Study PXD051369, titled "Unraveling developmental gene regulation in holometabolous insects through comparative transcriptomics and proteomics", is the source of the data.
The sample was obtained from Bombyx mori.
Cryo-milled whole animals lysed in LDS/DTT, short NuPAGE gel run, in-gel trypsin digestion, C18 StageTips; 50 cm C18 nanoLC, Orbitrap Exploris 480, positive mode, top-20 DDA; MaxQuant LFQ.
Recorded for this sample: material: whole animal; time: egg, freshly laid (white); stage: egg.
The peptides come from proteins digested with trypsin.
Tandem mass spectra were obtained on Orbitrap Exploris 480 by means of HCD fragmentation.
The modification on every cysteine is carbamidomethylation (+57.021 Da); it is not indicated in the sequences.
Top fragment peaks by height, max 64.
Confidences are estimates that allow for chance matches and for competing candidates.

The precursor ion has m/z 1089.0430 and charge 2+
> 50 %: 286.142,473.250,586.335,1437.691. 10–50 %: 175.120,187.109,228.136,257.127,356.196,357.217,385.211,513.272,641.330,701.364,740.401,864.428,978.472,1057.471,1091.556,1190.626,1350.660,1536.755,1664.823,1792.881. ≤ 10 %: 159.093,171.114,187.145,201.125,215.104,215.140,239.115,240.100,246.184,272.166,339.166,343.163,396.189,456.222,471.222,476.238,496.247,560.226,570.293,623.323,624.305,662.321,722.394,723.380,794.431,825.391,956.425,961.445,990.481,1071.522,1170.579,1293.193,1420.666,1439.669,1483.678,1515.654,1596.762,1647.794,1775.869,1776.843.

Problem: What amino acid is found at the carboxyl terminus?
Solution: Arginine (R)

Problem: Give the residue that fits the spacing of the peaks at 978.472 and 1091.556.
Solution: A gap of 113.084 fits leucine or isoleucine (L/I), residue mass 113.084.

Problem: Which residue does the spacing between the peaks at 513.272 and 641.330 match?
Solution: The difference is 128.058, which corresponds to glutamine (Q), residue mass 128.059.

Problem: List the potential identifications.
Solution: GIDVQQVSCVINYDLPSNR
Confidence: 99%

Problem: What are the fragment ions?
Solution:
m/z 171.114: b2
m/z 175.120: y1
m/z 187.109: int VS
m/z 215.104: int DV
m/z 228.136: int VQ
m/z 257.127: int QQ
m/z 286.142: b3
m/z 343.163: int DVQ
m/z 356.196: int VQQ
m/z 357.217: a4
m/z 385.211: b4
m/z 456.222: y4-NH3
m/z 471.222: int DVQQ
m/z 473.250: y4
m/z 496.247: b5-NH3
m/z 513.272: b5
m/z 586.335: y5
m/z 623.323: b6-H2O
m/z 624.305: b6-NH3
m/z 641.330: b6
m/z 701.364: y6
m/z 722.394: b7-H2O
m/z 723.380: b7-NH3
m/z 740.401: b7
m/z 864.428: y7
m/z 961.445: y8-NH3
m/z 978.472: y8
m/z 1091.556: y9
m/z 1190.626: y10
m/z 1350.660: y11
m/z 1420.666: y12-NH3
m/z 1437.691: y12
m/z 1536.755: y13
m/z 1647.794: y14-NH3
m/z 1664.823: y14
m/z 1792.881: y15

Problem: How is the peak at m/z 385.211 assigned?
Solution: That's b4 at m/z 385.211, in other words the first 4 residues (GIDV), charge 1+.